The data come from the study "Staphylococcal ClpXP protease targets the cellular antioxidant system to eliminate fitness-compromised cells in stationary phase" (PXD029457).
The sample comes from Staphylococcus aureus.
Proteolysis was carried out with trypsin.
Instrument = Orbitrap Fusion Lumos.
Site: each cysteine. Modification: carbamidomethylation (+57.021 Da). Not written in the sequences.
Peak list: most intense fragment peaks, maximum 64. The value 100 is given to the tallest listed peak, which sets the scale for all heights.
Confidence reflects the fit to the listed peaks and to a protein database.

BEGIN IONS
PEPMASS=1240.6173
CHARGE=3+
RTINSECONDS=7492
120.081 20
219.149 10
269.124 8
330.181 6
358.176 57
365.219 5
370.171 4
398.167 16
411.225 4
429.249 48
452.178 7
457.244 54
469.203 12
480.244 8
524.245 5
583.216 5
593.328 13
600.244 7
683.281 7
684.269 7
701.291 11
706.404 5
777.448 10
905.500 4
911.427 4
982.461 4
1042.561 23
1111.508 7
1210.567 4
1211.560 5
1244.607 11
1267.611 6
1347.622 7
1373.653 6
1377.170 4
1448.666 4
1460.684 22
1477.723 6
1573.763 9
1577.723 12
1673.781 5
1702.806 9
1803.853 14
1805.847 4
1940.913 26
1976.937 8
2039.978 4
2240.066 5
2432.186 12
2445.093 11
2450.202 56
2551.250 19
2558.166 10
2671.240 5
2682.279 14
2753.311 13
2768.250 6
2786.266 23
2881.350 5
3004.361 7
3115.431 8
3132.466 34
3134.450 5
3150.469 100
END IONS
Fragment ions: 365.22 y3, 480.24 y4, 593.33 y5, 706.40 y6, 777.45 y7, 905.50 y8, 1042.56 y9, 1244.61 y11, 1373.65 y12, 1460.68 y13, 1573.76 y14, 1702.81 y15, 1803.85 y16, 1940.91 y17, 2039.98 y18, 2240.07 y20, 2450.20 y22, 2551.25 y23, 2682.28 y24, 2753.31 y25, 1377.17 y25++, 3150.47 y29, 358.18 b3, 457.24 b4, 1111.51 y20-H2O++, 2432.19 y22-H2O, 1267.61 y23-NH3++, 3132.47 y29-H2O, 330.18 a3, 269.12 int(PGN), 120.08 immonium F
Likeliest peptide: [Gln->pyro-Glu]-QVFVIPGNEAMTPIAEVHTEISESDHQAILDFAK
Est. probability: 0.99
PTMs: cyclisation to pyroglutamate on the N-terminus
Intensity explained: 67%
Backbone bonds with an ion: 23 of 33
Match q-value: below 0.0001
From protein: Phosphoribosylamine--glycine ligase (purD, A0A811I546)